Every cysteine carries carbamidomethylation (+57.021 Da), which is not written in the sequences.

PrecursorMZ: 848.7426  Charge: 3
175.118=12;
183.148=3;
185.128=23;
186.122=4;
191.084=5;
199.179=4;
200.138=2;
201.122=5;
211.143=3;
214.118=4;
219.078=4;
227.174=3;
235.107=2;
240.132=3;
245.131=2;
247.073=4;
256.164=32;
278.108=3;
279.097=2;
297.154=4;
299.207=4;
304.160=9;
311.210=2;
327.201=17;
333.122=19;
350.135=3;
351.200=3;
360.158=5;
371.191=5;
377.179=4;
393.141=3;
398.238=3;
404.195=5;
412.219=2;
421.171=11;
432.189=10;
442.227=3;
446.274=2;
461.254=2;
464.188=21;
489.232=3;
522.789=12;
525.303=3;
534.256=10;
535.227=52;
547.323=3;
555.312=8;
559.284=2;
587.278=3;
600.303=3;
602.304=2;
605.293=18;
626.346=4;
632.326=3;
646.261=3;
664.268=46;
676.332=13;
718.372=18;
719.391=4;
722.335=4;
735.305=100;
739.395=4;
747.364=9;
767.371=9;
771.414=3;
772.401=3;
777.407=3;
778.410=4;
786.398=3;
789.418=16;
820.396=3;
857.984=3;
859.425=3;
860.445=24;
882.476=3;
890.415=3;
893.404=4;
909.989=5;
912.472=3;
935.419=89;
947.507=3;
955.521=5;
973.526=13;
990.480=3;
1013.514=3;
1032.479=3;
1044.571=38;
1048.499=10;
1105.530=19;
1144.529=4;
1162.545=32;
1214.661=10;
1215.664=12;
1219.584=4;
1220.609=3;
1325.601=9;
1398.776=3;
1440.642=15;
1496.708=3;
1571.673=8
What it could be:
- ALAAYDIAALMDYGGLSLAEACER	almost certain, 99%
Molecular formula: C110H174N28O37S2
Theoretical neutral mass: 2543.2036 Da
Precursor error: +0.9 ppm
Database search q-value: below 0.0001
Species: Escherichia coli
Precursor neutral mass: 2543.206 Da
Order not fixed by the main ion series: A1-L2, Y5-D6, S17-L18
Fragment assignments: 175.118 (y1); 185.128 (b2); 201.122 (int LS); 219.078 (int MD-28); 235.107 (int AY); 245.131 (int LM); 247.073 (int MD); 256.164 (b3); 279.097 (int YD); 299.207 (a4); 304.160 (y2); 327.201 (b4); 350.135 (int AYD); 360.158 (int LMD); 371.191 (int DIAA); 393.141 (int DYGG); 421.171 (int AAYD); 464.188 (y3); 535.227 (y4); 587.278 (b6-18); 605.293 (b6); 646.261 (y5-18); 664.268 (y5); 718.372 (b7); 735.305 (y6); 789.418 (b8); 860.445 (b9); 935.419 (y8); 955.521 (b10-18); 973.526 (b10); 1048.499 (y9); 1105.530 (y10); 1144.529 (y11-18); 1162.545 (y11); 1219.584 (b12); 1325.601 (y12); 1440.642 (y13); 1496.708 (b15); 1571.673 (y14)

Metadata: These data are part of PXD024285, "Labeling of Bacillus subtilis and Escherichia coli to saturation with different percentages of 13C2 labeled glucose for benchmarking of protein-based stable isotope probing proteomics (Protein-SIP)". The study covers Escherichia coli and Bacillus subtilis subsp. subtilis 6051-HGW. Protease for the digest: trypsin. The instrument in this experiment was Q Exactive Plus; ions were fragmented by HCD.